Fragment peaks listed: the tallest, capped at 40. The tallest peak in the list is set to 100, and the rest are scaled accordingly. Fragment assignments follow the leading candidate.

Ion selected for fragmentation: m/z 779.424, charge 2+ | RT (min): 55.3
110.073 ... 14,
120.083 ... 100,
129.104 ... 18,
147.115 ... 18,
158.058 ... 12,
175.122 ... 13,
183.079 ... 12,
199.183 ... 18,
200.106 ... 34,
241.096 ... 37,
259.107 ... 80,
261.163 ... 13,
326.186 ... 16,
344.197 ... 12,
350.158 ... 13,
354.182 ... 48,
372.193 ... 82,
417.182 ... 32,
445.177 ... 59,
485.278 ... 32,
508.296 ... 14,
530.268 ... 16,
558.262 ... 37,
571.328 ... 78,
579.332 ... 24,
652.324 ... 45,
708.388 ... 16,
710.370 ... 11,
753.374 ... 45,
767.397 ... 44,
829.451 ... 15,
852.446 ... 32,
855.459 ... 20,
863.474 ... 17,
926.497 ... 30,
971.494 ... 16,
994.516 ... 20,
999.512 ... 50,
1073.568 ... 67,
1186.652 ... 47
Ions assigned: y1 (147.115); y5 (571.328); y6 (708.388); y7 (855.459); y8 (926.497); y9 (1073.568); y10 (1186.652); b1 (158.058); b2 (259.107); b3 (372.193); b4 (485.278); y1-H2O (129.104); b2-H2O (241.096); b3-H2O (354.182); a3 (344.197); int QA (200.106); int IF (261.163); Imm-H (110.073); Imm-F (120.083)
Leading candidate: (carb)-NTIIFAFHPQAQK (strong, 85%)
Modifications: carbamylation on the N-terminus
Bond coverage: 9 of 12
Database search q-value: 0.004
From protein: Aldehyde-alcohol dehydrogenase (adhE, A0AB35G039)
Position in protein: 153-165

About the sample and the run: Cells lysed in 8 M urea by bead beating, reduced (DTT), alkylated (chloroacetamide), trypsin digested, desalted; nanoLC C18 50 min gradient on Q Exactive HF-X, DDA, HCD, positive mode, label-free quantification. Cleaved with trypsin. Measured on Q Exactive HF-X (HCD).